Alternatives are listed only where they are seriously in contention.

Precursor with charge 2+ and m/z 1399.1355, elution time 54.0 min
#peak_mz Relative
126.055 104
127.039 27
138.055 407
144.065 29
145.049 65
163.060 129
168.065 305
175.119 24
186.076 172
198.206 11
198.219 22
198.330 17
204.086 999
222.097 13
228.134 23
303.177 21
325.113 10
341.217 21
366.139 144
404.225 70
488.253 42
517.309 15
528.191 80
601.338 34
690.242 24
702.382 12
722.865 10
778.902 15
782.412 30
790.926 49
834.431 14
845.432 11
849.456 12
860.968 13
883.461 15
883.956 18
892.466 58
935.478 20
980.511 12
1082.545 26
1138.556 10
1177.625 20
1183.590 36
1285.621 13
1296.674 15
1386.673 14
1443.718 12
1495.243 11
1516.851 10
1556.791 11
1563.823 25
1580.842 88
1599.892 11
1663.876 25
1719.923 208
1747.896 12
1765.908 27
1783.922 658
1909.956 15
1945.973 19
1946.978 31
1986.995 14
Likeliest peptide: LNLM[Oxidation]LTFTN[Glycan:HexNAc2Hex5]ITQR 90%
Molecular formula: C115H193N21O56S; Theoretical neutral mass: 2796.2621 Da; Precursor error: -2.0 ppm; Matched intensity: 75%; Bond coverage: 10 of 12; Measured neutral mass: 2796.256 Da; Order taken from the database: L1-N2, T8-N9
Peak assignments: oxonium HexNAc fragment 138.055, oxonium HexNAc fragment 144.065, oxonium HexNAc-2H2O 168.065, y1 175.119, oxonium HexNAc-H2O 186.076, oxonium HexNAc 204.086, b2 228.134, y2 303.177, b3 341.217, oxonium HexHexNAc 366.139, y3 404.225, b4 488.253, y4 517.309, oxonium Hex2HexNAc 528.191, b5 601.338, b6 702.382, Y0++ 790.926, b7 849.456, Y1++ 892.466, y8 980.511, b10 1177.625, Y0 1580.842, Y1 1783.922, Y2 1986.995

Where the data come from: Enzyme: trypsin. Peptides were fragmented with HCD and the spectra were recorded on Orbitrap Exploris 480.